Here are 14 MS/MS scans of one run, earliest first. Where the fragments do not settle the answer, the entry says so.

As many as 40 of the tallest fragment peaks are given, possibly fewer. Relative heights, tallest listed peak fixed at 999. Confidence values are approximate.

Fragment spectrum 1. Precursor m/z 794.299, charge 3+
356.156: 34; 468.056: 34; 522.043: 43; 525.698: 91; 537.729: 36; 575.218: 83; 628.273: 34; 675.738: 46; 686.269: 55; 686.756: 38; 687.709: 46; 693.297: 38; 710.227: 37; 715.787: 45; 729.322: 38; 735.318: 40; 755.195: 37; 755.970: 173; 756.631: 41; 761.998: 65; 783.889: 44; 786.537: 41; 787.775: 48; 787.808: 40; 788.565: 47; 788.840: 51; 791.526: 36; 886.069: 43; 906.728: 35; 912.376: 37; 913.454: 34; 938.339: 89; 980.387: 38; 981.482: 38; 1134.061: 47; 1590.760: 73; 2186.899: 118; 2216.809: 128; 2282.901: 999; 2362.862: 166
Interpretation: no peptide assigned

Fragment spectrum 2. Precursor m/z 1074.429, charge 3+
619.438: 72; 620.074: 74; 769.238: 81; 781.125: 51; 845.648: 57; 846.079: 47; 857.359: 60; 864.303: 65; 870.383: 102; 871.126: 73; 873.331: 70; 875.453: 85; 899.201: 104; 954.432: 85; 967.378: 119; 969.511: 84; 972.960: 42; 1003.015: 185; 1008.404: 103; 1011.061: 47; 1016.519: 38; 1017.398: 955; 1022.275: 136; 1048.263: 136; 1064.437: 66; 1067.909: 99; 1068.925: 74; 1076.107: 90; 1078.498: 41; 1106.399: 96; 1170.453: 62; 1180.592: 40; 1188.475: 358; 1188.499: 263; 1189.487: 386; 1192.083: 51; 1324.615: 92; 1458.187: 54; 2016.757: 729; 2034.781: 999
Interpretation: unknown

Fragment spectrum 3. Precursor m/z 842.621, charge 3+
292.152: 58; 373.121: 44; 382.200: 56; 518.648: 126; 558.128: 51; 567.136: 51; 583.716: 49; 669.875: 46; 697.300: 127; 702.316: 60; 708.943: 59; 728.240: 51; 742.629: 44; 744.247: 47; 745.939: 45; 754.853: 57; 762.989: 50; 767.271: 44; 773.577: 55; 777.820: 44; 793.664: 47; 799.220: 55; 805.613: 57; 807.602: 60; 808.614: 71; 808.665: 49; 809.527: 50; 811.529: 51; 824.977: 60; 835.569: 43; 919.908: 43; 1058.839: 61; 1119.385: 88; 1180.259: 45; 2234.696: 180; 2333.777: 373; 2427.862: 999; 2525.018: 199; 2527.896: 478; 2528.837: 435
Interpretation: none found

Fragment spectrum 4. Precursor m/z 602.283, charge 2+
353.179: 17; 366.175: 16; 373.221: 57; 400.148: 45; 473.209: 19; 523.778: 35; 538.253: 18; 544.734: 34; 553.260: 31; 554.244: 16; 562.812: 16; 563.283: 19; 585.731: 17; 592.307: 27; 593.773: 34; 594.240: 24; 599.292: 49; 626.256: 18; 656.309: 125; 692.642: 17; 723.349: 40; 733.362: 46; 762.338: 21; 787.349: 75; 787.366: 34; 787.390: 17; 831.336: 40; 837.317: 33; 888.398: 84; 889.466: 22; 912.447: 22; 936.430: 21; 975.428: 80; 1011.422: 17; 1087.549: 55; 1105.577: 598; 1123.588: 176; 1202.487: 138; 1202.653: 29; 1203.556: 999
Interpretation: SYSGLRS(ph)PTR
How sure: tentative
Fragment assignments: 373.221 y3, 593.773 parent-NH3++, 733.362 b7-H3PO4, 831.336 b7, 936.430 y8-NH3, 1011.422 b9-H2O, 1203.556 parent

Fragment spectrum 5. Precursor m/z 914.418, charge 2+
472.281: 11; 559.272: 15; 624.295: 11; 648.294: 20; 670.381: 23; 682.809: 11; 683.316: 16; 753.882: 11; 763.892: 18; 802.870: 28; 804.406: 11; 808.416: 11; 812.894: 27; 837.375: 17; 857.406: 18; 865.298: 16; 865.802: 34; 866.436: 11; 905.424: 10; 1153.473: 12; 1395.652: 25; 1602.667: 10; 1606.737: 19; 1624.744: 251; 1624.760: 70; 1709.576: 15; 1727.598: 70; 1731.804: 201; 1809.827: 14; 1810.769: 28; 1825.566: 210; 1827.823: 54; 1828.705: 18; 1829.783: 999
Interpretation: unassigned

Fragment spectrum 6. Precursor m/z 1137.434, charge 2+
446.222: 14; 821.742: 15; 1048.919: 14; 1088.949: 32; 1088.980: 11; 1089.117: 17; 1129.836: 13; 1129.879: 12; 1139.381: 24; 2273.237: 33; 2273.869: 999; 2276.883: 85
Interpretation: no reliable match

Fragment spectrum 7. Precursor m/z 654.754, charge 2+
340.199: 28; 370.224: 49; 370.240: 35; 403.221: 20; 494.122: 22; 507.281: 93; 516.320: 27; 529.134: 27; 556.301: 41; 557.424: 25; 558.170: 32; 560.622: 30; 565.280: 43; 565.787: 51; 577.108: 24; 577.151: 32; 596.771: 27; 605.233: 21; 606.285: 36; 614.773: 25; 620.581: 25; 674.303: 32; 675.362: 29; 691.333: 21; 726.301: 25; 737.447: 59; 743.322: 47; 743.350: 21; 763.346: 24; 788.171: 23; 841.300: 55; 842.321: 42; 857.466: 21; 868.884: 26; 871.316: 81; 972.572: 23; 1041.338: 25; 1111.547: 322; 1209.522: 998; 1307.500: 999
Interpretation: not identified

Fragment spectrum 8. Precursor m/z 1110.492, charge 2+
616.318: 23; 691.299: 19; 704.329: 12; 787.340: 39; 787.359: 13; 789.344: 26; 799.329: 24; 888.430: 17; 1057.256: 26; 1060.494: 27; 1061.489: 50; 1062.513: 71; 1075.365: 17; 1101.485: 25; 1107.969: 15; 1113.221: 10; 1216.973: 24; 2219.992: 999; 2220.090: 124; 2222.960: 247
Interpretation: no reliable match

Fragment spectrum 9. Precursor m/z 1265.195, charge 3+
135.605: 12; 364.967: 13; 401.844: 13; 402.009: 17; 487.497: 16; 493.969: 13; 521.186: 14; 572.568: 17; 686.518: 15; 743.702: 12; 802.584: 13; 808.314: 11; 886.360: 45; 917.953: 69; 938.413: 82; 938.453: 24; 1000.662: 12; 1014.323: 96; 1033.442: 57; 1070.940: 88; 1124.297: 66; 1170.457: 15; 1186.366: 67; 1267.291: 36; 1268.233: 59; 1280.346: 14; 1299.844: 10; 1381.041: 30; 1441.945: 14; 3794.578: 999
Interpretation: unknown

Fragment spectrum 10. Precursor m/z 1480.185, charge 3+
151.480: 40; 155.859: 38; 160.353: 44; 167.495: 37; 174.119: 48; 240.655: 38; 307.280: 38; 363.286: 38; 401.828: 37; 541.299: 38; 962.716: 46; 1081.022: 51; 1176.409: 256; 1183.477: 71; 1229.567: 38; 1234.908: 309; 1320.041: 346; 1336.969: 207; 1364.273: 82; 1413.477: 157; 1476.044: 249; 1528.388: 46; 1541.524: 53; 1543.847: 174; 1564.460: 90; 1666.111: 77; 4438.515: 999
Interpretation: unidentified

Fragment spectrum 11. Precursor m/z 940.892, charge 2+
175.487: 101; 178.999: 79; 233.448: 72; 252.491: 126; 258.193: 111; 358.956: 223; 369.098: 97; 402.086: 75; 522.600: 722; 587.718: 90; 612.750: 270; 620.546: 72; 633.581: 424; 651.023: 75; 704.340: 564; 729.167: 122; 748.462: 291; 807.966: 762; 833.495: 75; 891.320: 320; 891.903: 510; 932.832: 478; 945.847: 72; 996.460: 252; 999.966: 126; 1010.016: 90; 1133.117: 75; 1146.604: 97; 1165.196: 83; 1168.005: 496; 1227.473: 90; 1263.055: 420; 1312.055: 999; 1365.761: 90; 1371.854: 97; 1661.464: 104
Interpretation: no confident match

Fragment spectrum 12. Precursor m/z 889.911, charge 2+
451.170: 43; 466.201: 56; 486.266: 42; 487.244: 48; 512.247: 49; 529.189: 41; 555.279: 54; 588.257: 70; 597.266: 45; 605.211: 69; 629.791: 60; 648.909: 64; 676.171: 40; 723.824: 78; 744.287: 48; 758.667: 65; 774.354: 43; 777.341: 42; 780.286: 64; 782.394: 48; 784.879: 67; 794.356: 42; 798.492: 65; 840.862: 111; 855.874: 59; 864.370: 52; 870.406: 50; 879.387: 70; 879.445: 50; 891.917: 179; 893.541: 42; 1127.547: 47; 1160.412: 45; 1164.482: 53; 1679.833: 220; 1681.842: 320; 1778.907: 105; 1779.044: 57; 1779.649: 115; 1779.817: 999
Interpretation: no peptide assigned

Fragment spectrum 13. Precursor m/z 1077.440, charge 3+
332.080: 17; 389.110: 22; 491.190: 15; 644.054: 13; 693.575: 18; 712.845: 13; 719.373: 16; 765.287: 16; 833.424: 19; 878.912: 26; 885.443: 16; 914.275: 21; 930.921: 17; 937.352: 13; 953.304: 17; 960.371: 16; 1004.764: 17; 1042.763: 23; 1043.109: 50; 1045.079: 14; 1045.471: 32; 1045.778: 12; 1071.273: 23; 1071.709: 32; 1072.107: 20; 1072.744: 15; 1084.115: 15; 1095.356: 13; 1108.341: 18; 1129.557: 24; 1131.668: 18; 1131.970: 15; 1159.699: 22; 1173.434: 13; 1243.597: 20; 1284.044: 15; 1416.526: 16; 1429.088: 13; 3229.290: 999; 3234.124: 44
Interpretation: none found

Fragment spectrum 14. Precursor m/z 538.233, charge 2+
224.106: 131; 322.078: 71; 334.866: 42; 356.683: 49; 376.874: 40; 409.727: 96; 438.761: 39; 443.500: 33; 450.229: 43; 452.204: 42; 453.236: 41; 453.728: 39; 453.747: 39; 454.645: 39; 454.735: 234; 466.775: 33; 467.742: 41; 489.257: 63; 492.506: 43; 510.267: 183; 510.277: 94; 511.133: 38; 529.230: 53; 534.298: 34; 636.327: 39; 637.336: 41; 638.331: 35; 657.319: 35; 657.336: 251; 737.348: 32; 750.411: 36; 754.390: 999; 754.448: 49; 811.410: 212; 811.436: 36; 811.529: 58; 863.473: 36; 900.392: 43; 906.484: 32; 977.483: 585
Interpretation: S(ph)PGPFFSTR
How sure: good
Fragment assignments: 322.078 b3, 454.735 y8++, 510.267 y4, 529.230 parent-H2O++, 657.336 y5, 754.390 y6, 811.410 y7

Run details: This sample is of Homo sapiens origin. Experimental condition: strain: HEK293T; material: cell lysate; extract: TiO2 phosphopeptide enrichment. For digestion, trypsin was used.